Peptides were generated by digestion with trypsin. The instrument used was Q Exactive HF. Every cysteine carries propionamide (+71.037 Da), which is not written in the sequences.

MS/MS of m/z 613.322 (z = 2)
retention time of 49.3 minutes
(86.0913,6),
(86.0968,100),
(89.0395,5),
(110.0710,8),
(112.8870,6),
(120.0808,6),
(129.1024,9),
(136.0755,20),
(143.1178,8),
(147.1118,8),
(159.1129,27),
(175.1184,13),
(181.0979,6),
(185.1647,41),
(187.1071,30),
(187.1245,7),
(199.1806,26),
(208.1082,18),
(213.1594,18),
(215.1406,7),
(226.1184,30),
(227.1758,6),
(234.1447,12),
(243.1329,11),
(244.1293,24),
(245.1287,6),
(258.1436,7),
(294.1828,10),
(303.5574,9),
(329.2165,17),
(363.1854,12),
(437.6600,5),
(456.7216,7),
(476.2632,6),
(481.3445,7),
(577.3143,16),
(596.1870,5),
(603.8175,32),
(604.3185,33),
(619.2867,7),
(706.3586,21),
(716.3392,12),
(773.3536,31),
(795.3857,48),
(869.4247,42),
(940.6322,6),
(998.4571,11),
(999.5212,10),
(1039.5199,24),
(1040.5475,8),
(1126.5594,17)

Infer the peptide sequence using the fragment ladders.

Precursor m/z 613.322 at 2+ works out to 1224.629 Da neutral mass.

y ions read from the C-terminal end; the starting point is water plus a proton (19.018):
y1 147.1118: +128.0940 = K
y2 234.1447: +87.0329 = S
y3 363.1854: +129.0407 = E
y4 476.2632: +113.0778 = L/I
y5 577.3143: +101.0511 = T
y6 706.3586: +129.0443 = E
y7 869.4247: +163.0661 = Y
y9 1039.5199: +170.0952 = maybe A + V, or G + L/I; order not shown
y10 1126.5594: +87.0395 = S
Delta (MH+ - last y): 99.08 = V

b series, N-terminal end first, starting from the mass of a proton (1.007):
b2 187.1071: +186.0998 = maybe S + V; order not shown
b3 244.1293: +57.0222 = G

From b 244.1293, y 869.4247 and the neutral mass: 113.09 = L/I

VSGLYETLESK matches; calculated mass 1224.624 Da. These steps cannot tell L from I.

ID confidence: near certain
Fragment matches: 86.10 imm(L/I) | 869.42 y7 | 604.32 parent-H2O++ | 226.12 b3-H2O | 187.11 b2 | 159.11 a2 | 244.13 b3 | 1039.52 y9 | 706.36 y6 | 136.08 imm(Y) | 1126.56 y10 | 577.31 y5 | 363.19 y3 | 234.14 y2 | 243.13 internal LE | 129.10 y1-H2O | 147.11 y1 | 258.14 internal SGL | 476.26 y4